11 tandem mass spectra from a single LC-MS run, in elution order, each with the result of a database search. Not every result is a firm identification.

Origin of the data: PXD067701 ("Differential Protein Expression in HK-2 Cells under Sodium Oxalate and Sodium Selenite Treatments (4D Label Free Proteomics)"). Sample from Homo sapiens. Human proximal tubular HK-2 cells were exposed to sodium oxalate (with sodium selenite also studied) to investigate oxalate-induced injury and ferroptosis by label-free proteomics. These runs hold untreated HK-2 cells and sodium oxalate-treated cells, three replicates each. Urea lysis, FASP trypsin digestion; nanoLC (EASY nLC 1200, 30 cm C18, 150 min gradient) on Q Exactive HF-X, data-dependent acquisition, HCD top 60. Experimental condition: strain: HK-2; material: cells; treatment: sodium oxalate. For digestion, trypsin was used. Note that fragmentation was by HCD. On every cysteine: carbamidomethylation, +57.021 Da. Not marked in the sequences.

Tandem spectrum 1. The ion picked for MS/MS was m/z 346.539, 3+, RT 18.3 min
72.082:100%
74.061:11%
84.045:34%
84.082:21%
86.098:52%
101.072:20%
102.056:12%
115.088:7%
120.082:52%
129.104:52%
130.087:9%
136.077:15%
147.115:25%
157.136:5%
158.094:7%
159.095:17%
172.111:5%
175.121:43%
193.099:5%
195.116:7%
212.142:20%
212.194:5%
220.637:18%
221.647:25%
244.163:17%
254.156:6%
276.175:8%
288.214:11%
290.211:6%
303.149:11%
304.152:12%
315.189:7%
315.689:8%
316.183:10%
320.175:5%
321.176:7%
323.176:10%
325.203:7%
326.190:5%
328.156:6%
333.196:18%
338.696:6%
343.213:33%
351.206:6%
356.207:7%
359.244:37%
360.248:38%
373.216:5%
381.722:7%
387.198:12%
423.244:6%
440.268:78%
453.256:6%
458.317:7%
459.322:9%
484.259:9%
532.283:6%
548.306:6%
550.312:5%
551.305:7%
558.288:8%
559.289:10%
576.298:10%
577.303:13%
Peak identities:
- 175.121: y1 +R
- 343.213: y3 +PA
- 172.111: y3 2+
- 440.268: y4 +P
- 220.637: y4 2+
- 333.196: y6 2+ +PQ
- 381.722: y7 2+ +P
- 276.175: b2 +FK
- 158.094: y1-NH3
- 325.203: y3-H2O
- 326.190: y3-NH3
- 551.305: y5-NH3
- 356.207: b3-NH3
- 453.256: b4-NH3
- 423.244: b8-H2O 2+
- 323.176: internal-PPQ
- 84.045: imm. Q-NH3
- 84.082: imm. K-NH3
- 101.072: imm. Q
- 120.082: imm. F
Assignment: FKPPQPPAR
ID confidence: confident
Alternative assignments: n/a
Monoisotopic mass: 1036.5818 Da

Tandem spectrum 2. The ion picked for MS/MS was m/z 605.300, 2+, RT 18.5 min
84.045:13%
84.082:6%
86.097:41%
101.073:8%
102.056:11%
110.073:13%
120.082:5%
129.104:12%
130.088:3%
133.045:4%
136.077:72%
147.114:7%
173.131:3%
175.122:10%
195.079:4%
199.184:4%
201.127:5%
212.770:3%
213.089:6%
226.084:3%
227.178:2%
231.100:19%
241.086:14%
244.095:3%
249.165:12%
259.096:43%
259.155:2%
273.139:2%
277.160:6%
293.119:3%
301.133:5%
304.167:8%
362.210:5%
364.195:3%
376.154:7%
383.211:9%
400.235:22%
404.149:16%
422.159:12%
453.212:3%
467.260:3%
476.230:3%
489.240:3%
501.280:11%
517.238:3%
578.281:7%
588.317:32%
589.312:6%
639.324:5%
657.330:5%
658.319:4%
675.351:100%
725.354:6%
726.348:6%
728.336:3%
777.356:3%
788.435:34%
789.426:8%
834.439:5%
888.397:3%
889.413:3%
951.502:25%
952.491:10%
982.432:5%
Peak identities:
- 175.122: y1 +R
- 400.235: y3 +PQ
- 501.280: y4 +T
- 588.317: y5 +S
- 675.351: y6 +S
- 788.435: y7 +L
- 951.502: y8 +Y
- 259.096: b2 +EE
- 422.159: b3 +Y
- 383.211: y3-NH3
- 658.319: y6-NH3
- 241.086: b2-H2O
- 404.149: b3-H2O
- 517.238: b4-H2O
- 102.056: a1
- 231.100: a2
- 173.131: internal-LS-CO
- 201.127: internal-LS
- 249.165: internal-YL-CO
- 277.160: internal-YL
- 293.119: internal-EY
- 84.045: imm. E-H2O
- 86.097: imm. L/I
- 101.073: imm. Q
- 136.077: imm. Y
Assignment: EEYLSSTPQR
ID confidence: confident
Alternative assignments: n/a
Monoisotopic mass: 1208.5673 Da

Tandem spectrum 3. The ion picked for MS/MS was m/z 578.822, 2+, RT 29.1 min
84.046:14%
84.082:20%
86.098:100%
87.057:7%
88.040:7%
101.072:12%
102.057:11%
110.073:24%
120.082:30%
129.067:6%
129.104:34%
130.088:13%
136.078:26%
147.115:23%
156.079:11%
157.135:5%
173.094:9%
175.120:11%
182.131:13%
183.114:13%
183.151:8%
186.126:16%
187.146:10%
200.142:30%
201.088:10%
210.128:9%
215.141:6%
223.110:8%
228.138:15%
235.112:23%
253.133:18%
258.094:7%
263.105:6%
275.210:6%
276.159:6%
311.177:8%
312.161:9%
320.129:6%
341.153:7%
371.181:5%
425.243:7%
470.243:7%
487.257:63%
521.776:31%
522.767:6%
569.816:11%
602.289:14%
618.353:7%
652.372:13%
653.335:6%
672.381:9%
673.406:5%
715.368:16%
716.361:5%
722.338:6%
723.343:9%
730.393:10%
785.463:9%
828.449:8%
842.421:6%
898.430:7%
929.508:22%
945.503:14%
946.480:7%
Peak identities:
- 147.115: y1 +K
- 276.159: y2 +E
- 487.257: y4 +PN
- 602.289: y5 +D
- 715.368: y6 +L
- 828.449: y7 +L
- 929.508: y8 +T
- 228.138: b2 +QV
- 129.104: y1-H2O
- 130.088: y1-NH3
- 210.128: b2-H2O
- 311.177: b3-H2O
- 312.161: b3-NH3
- 425.243: b4-NH3
- 652.372: b6-H2O
- 101.072: a1
- 200.142: a2
- 569.816: p-H2O 2+
- 187.146: internal-TL-CO
- 215.141: internal-TL
- 84.046: imm. E-H2O
- 84.082: imm. K-NH3
- 86.098: imm. L/I
- 87.057: imm. N
- 88.040: imm. D
- 102.057: imm. E
Assignment: QVTLLDPNEK
ID confidence: confident
Alternative assignments: n/a
Monoisotopic mass: 1155.6136 Da

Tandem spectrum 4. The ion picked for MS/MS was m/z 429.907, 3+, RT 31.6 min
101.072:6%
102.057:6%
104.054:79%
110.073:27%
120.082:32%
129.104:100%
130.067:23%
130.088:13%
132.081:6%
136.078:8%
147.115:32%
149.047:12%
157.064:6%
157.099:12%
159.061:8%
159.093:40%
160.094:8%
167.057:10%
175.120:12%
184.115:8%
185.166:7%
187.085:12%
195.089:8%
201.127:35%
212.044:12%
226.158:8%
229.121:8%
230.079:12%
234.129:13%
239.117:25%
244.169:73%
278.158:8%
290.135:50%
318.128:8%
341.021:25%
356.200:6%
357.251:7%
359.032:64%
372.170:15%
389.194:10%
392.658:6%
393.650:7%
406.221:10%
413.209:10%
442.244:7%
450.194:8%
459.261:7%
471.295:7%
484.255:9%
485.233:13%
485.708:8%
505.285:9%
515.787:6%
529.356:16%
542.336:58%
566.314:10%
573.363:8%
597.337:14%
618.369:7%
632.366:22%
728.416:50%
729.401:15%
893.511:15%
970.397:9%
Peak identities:
- 147.115: y1 +K
- 278.158: y2 +M
- 406.221: y3 +Q
- 505.285: y4 +V
- 618.369: y5 +L
- 893.511: y7 +FQ
- 515.787: y8 2+ +H
- 566.314: y9 2+ +T
- 157.099: b2 +GV
- 130.088: y1-NH3
- 389.194: y3-NH3
- 729.401: y6-NH3
- 129.104: a2
- 101.072: imm. Q
- 104.054: imm. M
- 110.073: imm. H
- 120.082: imm. F
Assignment: GVTHFQLVQMK
ID confidence: probable
Alternative assignments: n/a
Monoisotopic mass: 1286.6805 Da

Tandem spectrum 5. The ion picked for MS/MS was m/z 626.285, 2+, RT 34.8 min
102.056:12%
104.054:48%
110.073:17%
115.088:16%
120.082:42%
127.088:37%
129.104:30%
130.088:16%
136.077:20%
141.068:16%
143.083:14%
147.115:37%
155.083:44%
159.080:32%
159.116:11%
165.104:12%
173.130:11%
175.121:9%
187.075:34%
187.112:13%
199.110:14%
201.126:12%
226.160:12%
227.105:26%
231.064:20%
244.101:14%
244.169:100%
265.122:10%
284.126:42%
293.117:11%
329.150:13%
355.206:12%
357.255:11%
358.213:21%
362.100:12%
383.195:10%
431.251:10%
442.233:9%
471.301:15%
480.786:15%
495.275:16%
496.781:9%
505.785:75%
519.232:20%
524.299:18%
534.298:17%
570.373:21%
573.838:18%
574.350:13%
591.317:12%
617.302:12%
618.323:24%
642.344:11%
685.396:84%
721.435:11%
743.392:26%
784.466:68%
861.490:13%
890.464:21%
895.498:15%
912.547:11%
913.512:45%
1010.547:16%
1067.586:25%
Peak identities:
- 147.115: y1 +K
- 358.213: y4 +GPG
- 495.275: y5 +H
- 642.344: y6 +F
- 743.392: y7 +T
- 890.464: y8 +F
- 231.064: b2 +DD
- 129.104: y1-H2O
- 130.088: y1-NH3
- 187.112: y2-NH3
- 104.054: imm. M
- 110.073: imm. H
- 120.082: imm. F
Assignment: DDMFTFHGPGK
ID confidence: probable
Alternative assignments: n/a
Monoisotopic mass: 1250.5390 Da

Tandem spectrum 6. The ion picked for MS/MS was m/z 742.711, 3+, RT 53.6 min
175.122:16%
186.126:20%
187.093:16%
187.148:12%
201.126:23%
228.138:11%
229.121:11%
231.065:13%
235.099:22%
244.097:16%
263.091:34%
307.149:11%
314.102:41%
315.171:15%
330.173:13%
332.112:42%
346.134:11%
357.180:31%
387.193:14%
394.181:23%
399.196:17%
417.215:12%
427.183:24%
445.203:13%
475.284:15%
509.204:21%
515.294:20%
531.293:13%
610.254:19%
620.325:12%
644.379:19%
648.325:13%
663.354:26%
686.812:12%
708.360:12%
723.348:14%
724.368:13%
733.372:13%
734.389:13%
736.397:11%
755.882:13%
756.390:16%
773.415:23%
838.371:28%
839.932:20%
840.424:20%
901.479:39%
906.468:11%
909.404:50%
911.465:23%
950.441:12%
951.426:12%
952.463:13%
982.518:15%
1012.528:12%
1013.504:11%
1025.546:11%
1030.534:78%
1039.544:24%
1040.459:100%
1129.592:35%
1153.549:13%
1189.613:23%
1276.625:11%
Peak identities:
- 663.354: y5
- 734.389: y6 +A
- 906.468: y8 +TA
- 1189.613: y10 +PW
- 1276.625: y11 +S
- 755.882: y13 2+ +PH
- 839.932: y15 2+ +PA
- 982.518: y18 2+ +IAT
- 263.091: b2 +MM
- 235.099: a2
- 756.390: y13 2+ isotope
Assignment: MMIATPAPHSPWTAAPQYQK
ID confidence: probable
Alternative assignments: n/a
Monoisotopic mass: 2225.0762 Da

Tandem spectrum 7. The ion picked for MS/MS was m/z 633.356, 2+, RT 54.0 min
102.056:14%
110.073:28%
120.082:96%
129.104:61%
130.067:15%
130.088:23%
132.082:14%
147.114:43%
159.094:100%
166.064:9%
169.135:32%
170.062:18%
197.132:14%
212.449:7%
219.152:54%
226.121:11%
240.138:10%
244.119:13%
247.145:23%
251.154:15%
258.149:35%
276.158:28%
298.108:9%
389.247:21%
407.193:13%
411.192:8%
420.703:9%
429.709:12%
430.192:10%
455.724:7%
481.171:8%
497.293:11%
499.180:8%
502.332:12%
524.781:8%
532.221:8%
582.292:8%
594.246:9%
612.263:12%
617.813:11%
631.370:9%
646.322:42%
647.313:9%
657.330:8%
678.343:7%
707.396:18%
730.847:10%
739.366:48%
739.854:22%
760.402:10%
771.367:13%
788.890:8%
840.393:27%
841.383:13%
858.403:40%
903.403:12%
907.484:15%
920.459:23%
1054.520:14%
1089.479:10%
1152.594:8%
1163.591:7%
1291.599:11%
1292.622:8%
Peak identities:
- 707.396: y6
- 907.484: y8 +SI
- 1152.594: y11 +GST
- 258.149: b3 +LGS
- 240.138: b3-H2O
- 120.082: imm. F
Assignment: LGSTSITNLGFR
ID confidence: unlikely
Alternative assignments: n/a

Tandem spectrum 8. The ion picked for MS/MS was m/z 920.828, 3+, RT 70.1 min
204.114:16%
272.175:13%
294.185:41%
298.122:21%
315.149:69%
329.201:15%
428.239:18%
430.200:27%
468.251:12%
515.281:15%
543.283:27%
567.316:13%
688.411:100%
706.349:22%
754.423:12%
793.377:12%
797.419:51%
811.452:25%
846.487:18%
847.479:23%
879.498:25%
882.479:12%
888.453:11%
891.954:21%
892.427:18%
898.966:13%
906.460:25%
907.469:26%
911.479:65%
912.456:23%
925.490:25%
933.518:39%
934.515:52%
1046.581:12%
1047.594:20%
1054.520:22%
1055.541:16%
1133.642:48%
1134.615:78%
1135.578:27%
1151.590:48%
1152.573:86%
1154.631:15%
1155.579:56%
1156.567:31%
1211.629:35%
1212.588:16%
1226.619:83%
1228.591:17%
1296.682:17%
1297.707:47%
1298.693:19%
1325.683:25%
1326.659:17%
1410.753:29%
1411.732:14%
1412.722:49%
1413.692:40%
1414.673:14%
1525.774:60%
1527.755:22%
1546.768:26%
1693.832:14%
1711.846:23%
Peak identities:
- 272.175: y2 +PR
- 754.423: y8
- 811.452: y9 +G
- 882.479: y10 +A
- 1211.629: y15
- 891.954: y22 2+
- 468.251: b5
- 567.316: b6 +V
- 879.498: b10
Assignment: PVEAAVVAAAVPSSGSGVGGGGTAGPGTGGLPR
ID confidence: probable
Alternative assignments: n/a
Monoisotopic mass: 2759.4202 Da

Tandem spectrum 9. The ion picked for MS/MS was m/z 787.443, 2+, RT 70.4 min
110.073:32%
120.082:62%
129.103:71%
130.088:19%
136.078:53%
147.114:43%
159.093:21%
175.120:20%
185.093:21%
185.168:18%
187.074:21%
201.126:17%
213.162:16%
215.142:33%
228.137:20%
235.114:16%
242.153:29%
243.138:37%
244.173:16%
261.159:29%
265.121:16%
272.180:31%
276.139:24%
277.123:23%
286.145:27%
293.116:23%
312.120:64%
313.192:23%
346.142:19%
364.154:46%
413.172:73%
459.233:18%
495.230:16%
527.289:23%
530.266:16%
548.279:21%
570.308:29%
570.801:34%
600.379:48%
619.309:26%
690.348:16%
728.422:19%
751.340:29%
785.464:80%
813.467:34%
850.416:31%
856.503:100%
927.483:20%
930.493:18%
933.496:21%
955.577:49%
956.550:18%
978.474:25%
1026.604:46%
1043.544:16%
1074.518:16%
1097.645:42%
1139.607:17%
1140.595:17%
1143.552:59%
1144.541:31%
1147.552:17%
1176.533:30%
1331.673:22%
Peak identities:
- 147.114: y1 +K
- 600.379: y6
- 785.464: y9 +GGA
- 856.503: y10 +A
- 955.577: y11 +V
- 1026.604: y12 +A
- 1097.645: y13 +A
- 293.116: b2 +EY
- 364.154: b3 +A
- 548.279: b5 +LA
- 619.309: b6 +A
- 129.103: y1-H2O
- 130.088: y1-NH3
- 346.142: b3-H2O
- 459.233: b4-H2O
- 530.266: b5-H2O
- 1140.595: b13-H2O
- 265.121: a2
- 228.137: internal-VAG
- 242.153: internal-AAV
- 313.192: internal-AAVA
- 136.078: imm. Y
Assignment: EYALAAVAGGAPSVGIK
ID confidence: confident
Alternative assignments: n/a
Monoisotopic mass: 1572.8512 Da

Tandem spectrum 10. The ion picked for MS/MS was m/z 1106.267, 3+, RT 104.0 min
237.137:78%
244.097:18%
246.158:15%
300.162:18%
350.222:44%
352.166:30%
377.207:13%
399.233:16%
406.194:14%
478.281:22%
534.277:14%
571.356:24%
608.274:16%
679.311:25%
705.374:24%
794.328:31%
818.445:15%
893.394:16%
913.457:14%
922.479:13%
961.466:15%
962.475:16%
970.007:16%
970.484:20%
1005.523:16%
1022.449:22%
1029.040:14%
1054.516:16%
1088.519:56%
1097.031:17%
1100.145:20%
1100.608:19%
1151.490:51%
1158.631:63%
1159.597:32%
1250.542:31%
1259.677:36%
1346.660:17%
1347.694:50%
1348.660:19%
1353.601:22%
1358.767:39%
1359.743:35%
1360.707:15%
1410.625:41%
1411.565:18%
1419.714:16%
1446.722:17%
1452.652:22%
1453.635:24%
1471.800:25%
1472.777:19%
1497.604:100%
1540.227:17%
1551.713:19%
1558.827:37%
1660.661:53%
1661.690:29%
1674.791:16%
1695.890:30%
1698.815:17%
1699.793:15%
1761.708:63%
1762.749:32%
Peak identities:
- 571.356: y5
- 1158.631: y10
- 1259.677: y11 +T
- 1358.767: y12 +V
- 1471.800: y13 +I
- 1558.827: y14 +S
- 1695.890: y15 +H
- 237.137: b2 +VH
- 350.222: b3 +I
- 478.281: b4 +Q
- 922.479: b17 2+
- 1472.777: b27 2+
- 1159.597: b11-H2O
- 913.457: b17-H2O 2+
- 970.007: b18-H2O 2+
- 970.484: b18-NH3 2+
Assignment: VHIQGAQVESQEVTIHSIVTPEFVDLSVPR picked at isotope +2
ID confidence: probable
Alternative assignments: n/a
Monoisotopic mass: 3313.7307 Da

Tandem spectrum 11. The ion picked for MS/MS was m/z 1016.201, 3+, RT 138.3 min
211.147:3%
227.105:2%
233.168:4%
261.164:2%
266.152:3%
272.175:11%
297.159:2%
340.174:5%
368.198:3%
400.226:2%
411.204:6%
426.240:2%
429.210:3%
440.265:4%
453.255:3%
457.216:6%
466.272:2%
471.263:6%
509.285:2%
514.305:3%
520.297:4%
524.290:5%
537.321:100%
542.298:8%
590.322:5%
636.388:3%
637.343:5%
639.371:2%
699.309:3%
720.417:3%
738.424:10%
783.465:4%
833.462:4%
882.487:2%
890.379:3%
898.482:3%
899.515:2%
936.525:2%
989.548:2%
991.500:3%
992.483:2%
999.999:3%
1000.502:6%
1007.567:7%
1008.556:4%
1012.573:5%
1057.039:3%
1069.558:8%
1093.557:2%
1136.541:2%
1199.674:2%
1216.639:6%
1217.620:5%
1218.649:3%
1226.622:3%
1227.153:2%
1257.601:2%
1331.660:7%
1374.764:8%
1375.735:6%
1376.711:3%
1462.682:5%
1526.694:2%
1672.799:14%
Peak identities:
- 272.175: y2 +PR
- 440.265: y4 +PA
- 537.321: y5 +P
- 636.388: y6 +V
- 783.465: y7 +F
- 898.482: y8 +D
- 1069.558: y10 +GN
- 1216.639: y11 +F
- 1331.660: y12 +D
- 1462.682: y13 +M
- 400.226: b5
- 471.263: b6 +A
- 542.298: b7 +A
- 738.424: b9 +PV
- 936.525: b11 +PT
- 1007.567: b12 +A
- 1374.764: b17
- 520.297: y5-NH3
- 453.255: b6-H2O
- 524.290: b7-H2O
- 720.417: b9-H2O
- 989.548: b12-H2O
- 514.305: a7
- 211.147: internal-PL
- 266.152: internal-PPA
- 297.159: internal-PAAG
- 368.198: internal-PAAGA
- 457.216: internal-PLMD
- 466.272: internal-PVPTA
Assignment: AAGLSAAPVPTAPAAGAPLMDFGNDFVPPAPR
ID confidence: confident
Alternative assignments: n/a
Monoisotopic mass: 3045.5382 Da